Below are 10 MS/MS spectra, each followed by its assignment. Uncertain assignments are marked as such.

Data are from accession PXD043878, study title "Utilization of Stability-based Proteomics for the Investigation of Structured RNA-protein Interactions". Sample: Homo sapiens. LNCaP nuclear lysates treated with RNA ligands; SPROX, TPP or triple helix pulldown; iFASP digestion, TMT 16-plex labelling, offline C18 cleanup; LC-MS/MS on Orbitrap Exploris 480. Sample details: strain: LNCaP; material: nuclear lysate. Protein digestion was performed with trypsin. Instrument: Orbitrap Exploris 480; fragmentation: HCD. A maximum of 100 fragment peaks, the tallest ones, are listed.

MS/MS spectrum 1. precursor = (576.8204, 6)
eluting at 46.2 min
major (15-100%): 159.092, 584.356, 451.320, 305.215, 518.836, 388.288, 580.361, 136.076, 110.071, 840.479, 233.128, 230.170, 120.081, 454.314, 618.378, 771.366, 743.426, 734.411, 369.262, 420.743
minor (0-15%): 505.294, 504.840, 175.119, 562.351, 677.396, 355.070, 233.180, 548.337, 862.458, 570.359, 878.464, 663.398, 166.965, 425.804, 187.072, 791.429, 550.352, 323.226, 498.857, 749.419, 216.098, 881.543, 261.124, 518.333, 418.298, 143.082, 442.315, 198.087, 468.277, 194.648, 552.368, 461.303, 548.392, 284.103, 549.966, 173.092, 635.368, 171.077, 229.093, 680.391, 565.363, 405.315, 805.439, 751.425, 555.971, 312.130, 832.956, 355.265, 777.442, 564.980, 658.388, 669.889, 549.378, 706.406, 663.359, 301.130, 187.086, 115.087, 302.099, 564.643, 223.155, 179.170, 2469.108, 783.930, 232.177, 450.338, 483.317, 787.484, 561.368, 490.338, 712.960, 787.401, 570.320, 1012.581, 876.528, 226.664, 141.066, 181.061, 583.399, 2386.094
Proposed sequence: [TMTpro]-K[TMTpro]LGEMWNNTAADDK[TMTpro]QPYEK[TMTpro] isolated at M+1 (confidence 0.95)
Assignments:
- AA-CO internal, 115.087
- immonium Y, 136.076
- AA internal, 143.082
- immonium W, 159.092
- TA internal, 173.092
- GE internal, 187.072
- NT-H2O internal, 198.087
- NT internal, 216.098
- NN internal, 229.093
- PY-CO internal, 233.128
- PY internal, 261.124
- WN internal, 301.130
- ADD internal, 302.099
- intact tag, 305.215
- b1++, 369.262
- y4++, 420.743
- b2++, 425.804
- y1, 451.320
- b3++, 454.314
- b4++, 518.836
- DK[TMTpro] internal, 548.337
- K[TMTpro]Q internal, 561.368
- y2-H2O, 562.351
- y2, 580.361
- b5++, 584.356
- y12+++, 663.359
- b6++, 677.396
- b7++, 734.411
- y3, 743.426
- b9-H2O++, 832.956
- y4, 840.479

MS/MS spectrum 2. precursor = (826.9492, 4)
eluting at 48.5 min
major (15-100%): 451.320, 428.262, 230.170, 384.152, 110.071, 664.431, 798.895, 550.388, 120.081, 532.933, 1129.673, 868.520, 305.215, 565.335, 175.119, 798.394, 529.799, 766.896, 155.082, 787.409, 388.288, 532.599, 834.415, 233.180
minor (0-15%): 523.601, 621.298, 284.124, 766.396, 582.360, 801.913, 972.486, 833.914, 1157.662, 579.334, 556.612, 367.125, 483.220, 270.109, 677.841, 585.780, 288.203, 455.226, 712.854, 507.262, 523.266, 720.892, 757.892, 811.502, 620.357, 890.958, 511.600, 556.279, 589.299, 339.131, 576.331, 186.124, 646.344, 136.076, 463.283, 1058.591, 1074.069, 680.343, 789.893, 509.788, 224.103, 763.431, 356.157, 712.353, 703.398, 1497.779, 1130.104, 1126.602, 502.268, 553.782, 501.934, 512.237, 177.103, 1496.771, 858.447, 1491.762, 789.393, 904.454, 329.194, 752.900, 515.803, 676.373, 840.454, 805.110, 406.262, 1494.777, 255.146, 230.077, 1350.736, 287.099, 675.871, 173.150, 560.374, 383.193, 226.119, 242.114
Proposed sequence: [TMTpro]-RTEGVGPGVPGEVEMVK[TMTpro]GQPFDVGPR isolated at M+2 (confidence 0.90)
Assignments:
- immonium F, 120.081
- y1, 175.119
- y2-NH3, 255.146
- intact tag, 305.215
- y3, 329.194
- y4, 428.262
- b8++, 529.799
- b9++, 579.334
- b12++, 720.892
- y7, 787.409
- y9, 972.486
- b8, 1058.591
- b9, 1157.662

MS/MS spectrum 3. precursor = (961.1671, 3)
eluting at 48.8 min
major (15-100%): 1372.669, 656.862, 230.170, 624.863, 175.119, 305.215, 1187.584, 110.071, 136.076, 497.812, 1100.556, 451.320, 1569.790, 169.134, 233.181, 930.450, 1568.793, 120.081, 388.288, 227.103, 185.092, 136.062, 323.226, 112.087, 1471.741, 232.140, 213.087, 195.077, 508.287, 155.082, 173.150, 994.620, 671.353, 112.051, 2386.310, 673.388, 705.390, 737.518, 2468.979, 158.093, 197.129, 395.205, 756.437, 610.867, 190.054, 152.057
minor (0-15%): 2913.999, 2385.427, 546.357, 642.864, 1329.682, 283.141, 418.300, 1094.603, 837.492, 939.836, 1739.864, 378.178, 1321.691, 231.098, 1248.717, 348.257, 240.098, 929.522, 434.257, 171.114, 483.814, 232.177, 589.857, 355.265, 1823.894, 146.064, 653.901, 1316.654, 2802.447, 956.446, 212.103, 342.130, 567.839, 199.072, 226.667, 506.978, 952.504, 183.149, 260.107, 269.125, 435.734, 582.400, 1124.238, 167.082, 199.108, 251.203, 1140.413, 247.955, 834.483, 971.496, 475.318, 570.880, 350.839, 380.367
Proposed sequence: [TMTpro]-K[TMTpro]AADM[Oxidation]GNPVGQSGLGMAYLYGR isolated at M+1 (confidence 0.99)
Assignments:
- immonium R-NH3, 112.087
- immonium Y, 136.076
- y1-NH3, 158.093
- y1, 175.119
- y2, 232.140
- GMA internal, 260.107
- GNP internal, 269.125
- intact tag, 305.215
- y3-NH3, 378.178
- y3, 395.205
- b4++, 497.812
- y4, 508.287
- b7++, 656.862
- y5, 671.353
- b8++, 705.390
- b1, 737.518
- y8, 930.450
- b4, 994.620
- y10, 1100.556
- y11, 1187.584
- b7-CH4SO, 1248.717
- y13, 1372.669
- y14, 1471.741
- y15, 1568.793
- y15 isotope, 1569.790
- y17, 1739.864

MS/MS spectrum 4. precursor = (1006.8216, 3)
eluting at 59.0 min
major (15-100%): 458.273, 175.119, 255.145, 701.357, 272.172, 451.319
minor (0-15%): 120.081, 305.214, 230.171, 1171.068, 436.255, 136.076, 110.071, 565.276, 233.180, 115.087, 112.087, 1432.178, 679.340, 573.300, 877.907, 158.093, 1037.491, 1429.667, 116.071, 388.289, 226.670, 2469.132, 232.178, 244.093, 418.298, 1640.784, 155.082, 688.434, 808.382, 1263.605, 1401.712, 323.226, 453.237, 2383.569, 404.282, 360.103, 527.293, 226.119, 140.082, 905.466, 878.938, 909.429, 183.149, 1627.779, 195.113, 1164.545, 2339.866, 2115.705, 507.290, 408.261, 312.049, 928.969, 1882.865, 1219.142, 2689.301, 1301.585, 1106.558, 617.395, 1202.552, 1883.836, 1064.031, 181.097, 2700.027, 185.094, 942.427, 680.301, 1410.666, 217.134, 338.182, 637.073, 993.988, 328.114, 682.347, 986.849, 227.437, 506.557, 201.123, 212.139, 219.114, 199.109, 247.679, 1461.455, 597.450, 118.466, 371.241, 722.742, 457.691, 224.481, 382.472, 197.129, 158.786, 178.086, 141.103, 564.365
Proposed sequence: [TMTpro]-MAGDETQPTRFAFVEFADQN[Deamidated]SVPR (confidence 0.99)
Assignments:
- immonium R-NH3, 112.087
- immonium F, 120.081
- y1-NH3, 158.093
- y1, 175.119
- PT-H2O internal, 181.097
- VP internal, 197.129
- PT internal, 199.109
- FA internal, 219.114
- QP internal, 226.119
- DQ internal, 244.093
- y2-NH3, 255.145
- y2, 272.172
- intact tag, 305.214
- y3, 371.241
- a1, 408.261
- b1, 436.255
- y4, 458.273
- b2, 507.290
- y5, 573.300
- b4, 679.340
- y6, 701.357
- b5, 808.382
- b13++, 878.938
- b6, 909.429
- b7, 1037.491
- y14, 1627.779

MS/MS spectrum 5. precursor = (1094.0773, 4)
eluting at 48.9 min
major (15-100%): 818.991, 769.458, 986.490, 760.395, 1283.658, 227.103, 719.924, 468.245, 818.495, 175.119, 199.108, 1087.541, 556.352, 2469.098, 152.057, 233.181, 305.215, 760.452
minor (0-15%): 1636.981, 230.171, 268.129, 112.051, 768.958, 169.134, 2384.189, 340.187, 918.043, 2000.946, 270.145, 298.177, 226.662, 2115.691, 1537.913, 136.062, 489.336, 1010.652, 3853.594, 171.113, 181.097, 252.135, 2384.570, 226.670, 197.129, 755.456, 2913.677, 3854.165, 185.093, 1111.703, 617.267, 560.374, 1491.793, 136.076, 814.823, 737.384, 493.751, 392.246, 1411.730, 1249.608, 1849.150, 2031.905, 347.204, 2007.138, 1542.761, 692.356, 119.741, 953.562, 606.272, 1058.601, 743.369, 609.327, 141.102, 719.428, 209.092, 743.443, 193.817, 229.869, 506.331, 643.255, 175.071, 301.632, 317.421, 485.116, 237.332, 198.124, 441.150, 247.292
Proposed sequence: [TMTpro]-SSVK[TMTpro]TPETVVPTAPELQPSTSTDQPVTPEPTSQATR isolated at M+1 (confidence 0.70) / [TMTpro]-SSVK[TMTpro]TPETVVPTAPELQPSTSTDQ[Deamidated]PVTPEPTSQATR (confidence 0.10) / [TMTpro]-SSVK[TMTpro]TPETVVPTAPELQ[Deamidated]PSTSTDQPVTPEPTSQATR (confidence 0.05)
Either deamidation, or the instrument picked a heavier isotope.
Assignments, assuming the first:
- VP-CO internal, 169.134
- TP-CO internal, 171.113
- y1, 175.119
- TP-H2O internal, 181.097
- PS internal, 185.093
- VP internal, 197.129
- TP internal, 199.108
- PE-H2O internal, 209.092
- PE internal, 227.103
- PTA-H2O internal, 252.135
- PTA internal, 270.145
- VPT internal, 298.177
- intact tag, 305.215
- PEL internal, 340.187
- y3, 347.204
- b1, 392.246
- PELQ internal, 468.245
- y9++, 493.751
- b5++, 556.352
- PTAPEL internal, 609.327
- b8++, 719.924
- y7-NH3, 743.369
- y7, 760.395
- b9-H2O++, 760.452
- b9++, 769.458
- b10++, 818.991
- b12++, 918.043
- b13++, 953.562
- y9, 986.490
- b4, 1010.652
- y10, 1087.541
- b5, 1111.703
- y12, 1283.658
- y13, 1411.730
- b9, 1537.913
- b10, 1636.981

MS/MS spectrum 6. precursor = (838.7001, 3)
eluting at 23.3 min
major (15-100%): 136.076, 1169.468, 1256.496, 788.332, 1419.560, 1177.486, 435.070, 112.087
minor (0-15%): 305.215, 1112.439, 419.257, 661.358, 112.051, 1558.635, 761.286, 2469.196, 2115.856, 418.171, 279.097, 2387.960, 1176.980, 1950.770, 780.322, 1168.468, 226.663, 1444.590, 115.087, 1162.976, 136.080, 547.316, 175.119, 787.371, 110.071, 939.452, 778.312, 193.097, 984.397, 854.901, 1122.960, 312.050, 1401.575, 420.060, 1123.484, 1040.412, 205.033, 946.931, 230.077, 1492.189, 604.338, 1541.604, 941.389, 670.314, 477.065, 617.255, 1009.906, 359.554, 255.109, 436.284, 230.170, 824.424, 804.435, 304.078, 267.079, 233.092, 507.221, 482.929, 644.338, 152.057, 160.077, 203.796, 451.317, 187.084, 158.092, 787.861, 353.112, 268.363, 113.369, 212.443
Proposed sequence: [TMTpro]-NQGGYDRYSGGNYRDNYD[Dehydrated]N (confidence 0.50) / [TMTpro]-NQGGYDRYSGGNYRD[Dehydrated]NYDN (confidence 0.35) / something unlisted (confidence 0.15)
These differ only in where the modification sits.
Assignments, assuming the first:
- immonium R-NH3, 112.087
- immonium Y, 136.076
- y2, 230.077
- YD internal, 279.097
- intact tag, 305.215
- b1, 419.257
- b2, 547.316
- b3, 604.338
- b4-NH3, 644.338
- b4, 661.358
- y6-NH3, 761.286
- y6, 778.312
- b12++, 787.371
- y13++, 788.332
- b5, 824.424
- b6, 939.452
- y17++, 984.397
- y9, 1112.439
- y10, 1169.468
- y11, 1256.496
- y12, 1419.560
- y13-NH3, 1558.635
- y17-NH3, 1950.770

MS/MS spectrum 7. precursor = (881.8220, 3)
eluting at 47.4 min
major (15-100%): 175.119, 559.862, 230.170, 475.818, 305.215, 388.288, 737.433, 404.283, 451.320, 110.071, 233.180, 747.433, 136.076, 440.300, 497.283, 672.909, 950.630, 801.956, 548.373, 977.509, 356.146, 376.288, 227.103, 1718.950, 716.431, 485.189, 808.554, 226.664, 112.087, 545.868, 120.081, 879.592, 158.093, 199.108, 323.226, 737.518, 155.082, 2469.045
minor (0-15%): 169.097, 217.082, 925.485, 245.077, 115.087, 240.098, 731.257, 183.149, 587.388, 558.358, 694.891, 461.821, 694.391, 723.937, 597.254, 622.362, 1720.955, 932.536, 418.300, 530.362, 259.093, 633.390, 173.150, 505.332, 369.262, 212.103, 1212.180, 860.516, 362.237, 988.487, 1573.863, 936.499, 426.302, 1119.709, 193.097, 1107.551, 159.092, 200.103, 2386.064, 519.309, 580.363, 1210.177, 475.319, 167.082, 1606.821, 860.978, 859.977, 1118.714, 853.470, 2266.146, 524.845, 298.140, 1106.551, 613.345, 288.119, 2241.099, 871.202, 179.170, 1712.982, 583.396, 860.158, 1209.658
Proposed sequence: [TMTpro]-VTQNLPM[Oxidation]K[TMTpro]EGCTEVSLLR isolated at M+1 (confidence 0.99)
Assignments:
- immonium R-NH3, 112.087
- y1-NH3, 158.093
- y1, 175.119
- intact tag, 305.215
- a1, 376.288
- b1, 404.283
- b2, 505.332
- y5, 587.388
- b3, 633.390
- y6, 716.431
- b4, 747.433
- b10-NH3++, 853.470
- prec-CH4SO+++, 860.158
- b5, 860.516
- y9, 977.509
- y10, 1106.551
- y10 isotope, 1107.551
- y13-CH4SO, 1718.950

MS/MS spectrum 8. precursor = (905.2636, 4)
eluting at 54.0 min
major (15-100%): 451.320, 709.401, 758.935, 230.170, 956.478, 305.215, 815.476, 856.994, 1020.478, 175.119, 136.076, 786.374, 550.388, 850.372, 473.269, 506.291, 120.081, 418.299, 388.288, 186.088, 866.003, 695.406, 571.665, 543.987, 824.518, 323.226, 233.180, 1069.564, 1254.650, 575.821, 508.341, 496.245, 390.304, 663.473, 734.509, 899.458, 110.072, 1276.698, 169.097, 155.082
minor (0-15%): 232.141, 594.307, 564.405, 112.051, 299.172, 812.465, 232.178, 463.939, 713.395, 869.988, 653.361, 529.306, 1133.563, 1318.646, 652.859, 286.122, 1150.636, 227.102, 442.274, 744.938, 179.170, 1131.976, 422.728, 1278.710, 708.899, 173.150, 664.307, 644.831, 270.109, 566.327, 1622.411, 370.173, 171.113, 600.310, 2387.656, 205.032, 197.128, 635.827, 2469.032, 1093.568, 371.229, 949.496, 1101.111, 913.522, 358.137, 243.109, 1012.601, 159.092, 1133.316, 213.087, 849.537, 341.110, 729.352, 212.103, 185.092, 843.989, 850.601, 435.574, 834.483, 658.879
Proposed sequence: [TMTpro]-IK[TMTpro]STM[Oxidation]MTQEQIQK[TMTpro]EYDALVK[TMTpro] isolated at M+1 (confidence 0.50) / [TMTpro]-IK[TMTpro]STMM[Oxidation]TQEQIQK[TMTpro]EYDALVK[TMTpro] isolated at M+1 (confidence 0.30) / [TMTpro]-IK[TMTpro]STM[Oxidation]MTQ[Deamidated]EQIQK[TMTpro]EYDALVK[TMTpro] (confidence 0.05) / [TMTpro]-IK[TMTpro]STM[Oxidation]MTQEQ[Deamidated]IQK[TMTpro]EYDALVK[TMTpro] (confidence 0.05)
Assignments, assuming the first:
- immonium Y, 136.076
- intact tag, 305.215
- a1, 390.304
- b1, 418.299
- y1, 451.320
- y2, 550.388
- b6++, 658.879
- y3, 663.473
- b7++, 709.401
- y4, 734.509
- y5, 849.537
- b2, 850.601
- y6, 1012.601

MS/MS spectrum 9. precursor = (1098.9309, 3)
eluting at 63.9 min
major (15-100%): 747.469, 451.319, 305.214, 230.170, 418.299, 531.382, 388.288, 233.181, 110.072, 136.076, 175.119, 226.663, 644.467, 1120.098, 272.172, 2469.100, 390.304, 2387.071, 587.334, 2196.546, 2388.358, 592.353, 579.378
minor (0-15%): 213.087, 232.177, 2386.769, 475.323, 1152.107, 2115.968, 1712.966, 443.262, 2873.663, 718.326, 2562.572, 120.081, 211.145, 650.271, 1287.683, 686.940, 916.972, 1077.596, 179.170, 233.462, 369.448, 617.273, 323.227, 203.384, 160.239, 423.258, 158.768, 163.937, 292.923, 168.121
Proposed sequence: [TMTpro]-LLIEM[Oxidation]EQRLEQGQAIDDLMPAQK[TMTpro] isolated at M+1 (confidence 0.80) / [TMTpro]-LLIEMEQRLEQGQAIDDLM[Oxidation]PAQK[TMTpro] isolated at M+1 (confidence 0.10)
These differ only in where the modification sits.
Assignments, assuming the first:
- intact tag, 305.214
- a1, 390.304
- b1, 418.299
- y1, 451.319
- b2, 531.382
- y2, 579.378
- b3, 644.467
- y4, 747.469
- b17++, 1152.107

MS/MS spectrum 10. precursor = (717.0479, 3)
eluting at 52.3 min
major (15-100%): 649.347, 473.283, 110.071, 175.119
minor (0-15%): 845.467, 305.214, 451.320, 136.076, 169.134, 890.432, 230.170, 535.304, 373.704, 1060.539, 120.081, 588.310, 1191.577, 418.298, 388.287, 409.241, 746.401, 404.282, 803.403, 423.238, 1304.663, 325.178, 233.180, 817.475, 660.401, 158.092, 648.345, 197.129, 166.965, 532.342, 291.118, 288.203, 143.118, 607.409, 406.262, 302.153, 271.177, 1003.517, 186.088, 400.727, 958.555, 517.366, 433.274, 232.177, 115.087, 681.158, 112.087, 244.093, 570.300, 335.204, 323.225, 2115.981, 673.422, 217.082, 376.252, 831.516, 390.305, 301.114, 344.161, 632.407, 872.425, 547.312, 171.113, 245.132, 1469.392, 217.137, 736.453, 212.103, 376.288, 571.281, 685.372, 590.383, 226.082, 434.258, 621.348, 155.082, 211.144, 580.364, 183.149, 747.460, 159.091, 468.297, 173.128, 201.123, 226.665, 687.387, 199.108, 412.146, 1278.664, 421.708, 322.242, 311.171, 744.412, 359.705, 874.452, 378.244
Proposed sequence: [TMTpro]-TENPVIMGLSSQN[Deamidated]GQLR (confidence 0.99)
Assignments:
- immonium R-NH3, 112.087
- GL-CO internal, 143.118
- y1-NH3, 158.092
- PV-CO internal, 169.134
- GL internal, 171.113
- LS-CO internal, 173.128
- y1, 175.119
- GQ internal, 186.088
- PV internal, 197.129
- LS internal, 201.123
- NP internal, 212.103
- IM-CO internal, 217.137
- EN-H2O internal, 226.082
- EN internal, 244.093
- IM internal, 245.132
- y2-NH3, 271.177
- y2, 288.203
- QN[Deamidated]G internal, 301.114
- IMG internal, 302.153
- intact tag, 305.214
- NPV internal, 311.171
- b1, 406.262
- y4, 473.283
- b2, 535.304
- y5-NH3, 571.281
- y5, 588.310
- a3, 621.348
- b3, 649.347
- b4, 746.401
- y7, 803.403
- a5, 817.475
- b5, 845.467
- y8, 890.432
- b6, 958.555
- y9, 1003.517
- y10, 1060.539
- y11, 1191.577
- y12, 1304.663